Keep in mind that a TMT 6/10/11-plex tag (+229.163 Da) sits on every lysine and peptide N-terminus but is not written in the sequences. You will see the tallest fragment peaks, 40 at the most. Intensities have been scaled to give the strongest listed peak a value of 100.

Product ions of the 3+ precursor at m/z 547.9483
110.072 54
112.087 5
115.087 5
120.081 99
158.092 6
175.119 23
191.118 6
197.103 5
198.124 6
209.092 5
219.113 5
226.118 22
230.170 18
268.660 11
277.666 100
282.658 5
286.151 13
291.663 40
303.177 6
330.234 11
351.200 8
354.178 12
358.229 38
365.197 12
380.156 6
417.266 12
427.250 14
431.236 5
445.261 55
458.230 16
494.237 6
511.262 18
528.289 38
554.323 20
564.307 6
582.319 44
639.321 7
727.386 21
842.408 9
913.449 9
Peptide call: QSHFADAQPQQR 99%
Formula: C67[13C]4H109N22[15N]O22 | Theoretical neutral mass: 1640.8222 Da | Matched intensity: 82% | Bonds covered: 10 of 11 | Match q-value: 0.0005 | Precursor neutral mass: 1640.823 Da
Marked peaks:
- 120.081: Imm-F
- 445.261: b2
- 110.072: Imm-H
- 582.319: b3
- 291.663: b3 2+
- 528.289: y4
- 358.229: b1
- 175.119: y1
- 226.118: QP internal
- 727.386: y6
- 554.323: a3
- 230.170: intact tag
- 511.262: y4-NH3
- 458.230: b6 2+
- 427.250: b2-H2O
- 286.151: y2-NH3
- 354.178: y9 3+
- 417.266: a2
- 365.197: b4 2+
- 330.234: a1
- 842.408: y7
- 913.449: y8
- 639.321: y5-NH3
- 158.092: y1-NH3
- 564.307: b3-H2O
- 198.124: QP-CO internal
- 191.118: FA-CO internal
- 303.177: y2
- 219.113: FA internal
- 112.087: Imm-R-NH3
- 282.658: b3-H2O 2+
- 431.236: y3

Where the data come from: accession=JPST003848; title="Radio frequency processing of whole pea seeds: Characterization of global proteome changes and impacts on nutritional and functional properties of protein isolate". The sample was sourced from Lathyrus oleraceus subsp. oleraceus. The digest was prepared with trypsin. Peptides were fragmented with HCD and the spectra were recorded on Q Exactive.